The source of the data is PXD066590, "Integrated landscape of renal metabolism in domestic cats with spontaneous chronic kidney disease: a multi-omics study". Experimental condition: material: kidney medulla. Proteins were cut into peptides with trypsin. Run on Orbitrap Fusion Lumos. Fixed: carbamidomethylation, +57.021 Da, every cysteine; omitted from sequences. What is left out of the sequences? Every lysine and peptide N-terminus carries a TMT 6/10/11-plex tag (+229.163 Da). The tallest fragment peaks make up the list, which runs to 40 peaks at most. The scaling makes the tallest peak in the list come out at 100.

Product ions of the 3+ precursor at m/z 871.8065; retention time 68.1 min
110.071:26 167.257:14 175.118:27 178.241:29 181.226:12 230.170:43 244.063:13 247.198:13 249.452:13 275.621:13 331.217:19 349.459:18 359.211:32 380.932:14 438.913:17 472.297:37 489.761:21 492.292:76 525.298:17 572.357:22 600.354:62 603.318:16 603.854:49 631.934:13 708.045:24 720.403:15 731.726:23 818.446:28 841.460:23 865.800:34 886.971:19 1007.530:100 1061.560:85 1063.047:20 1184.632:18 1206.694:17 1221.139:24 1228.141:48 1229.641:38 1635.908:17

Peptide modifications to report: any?
Nope.

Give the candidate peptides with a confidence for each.
ELQPGSHVQSDKEIDAFVR
Probability: 99%
Alternatives: none in contention

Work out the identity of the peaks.
110.071 = immonium H, 175.118 = y1, 230.170 = intact tag, 331.217 = a1, 359.211 = b1, 472.297 = b2, 489.761 = b7++, 492.292 = y4, 572.357 = a3, 600.354 = b3, 603.854 = y8++, 720.403 = y6, 818.446 = y12++, 841.460 = b6, 865.800 = parent-H2O+++, 886.971 = y13++, 1007.530 = y16++, 1061.560 = b15++, 1063.047 = y17-NH3++, 1206.694 = y8

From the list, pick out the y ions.
y1, y4, y6, y8, y12, y13 and y16.

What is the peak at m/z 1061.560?
m/z 1061.560 = b15++; the first 15 residues (ELQPGSHVQSDKEID), charge 2+.

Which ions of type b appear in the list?
b1, b2, b3, b6, b7 and b15.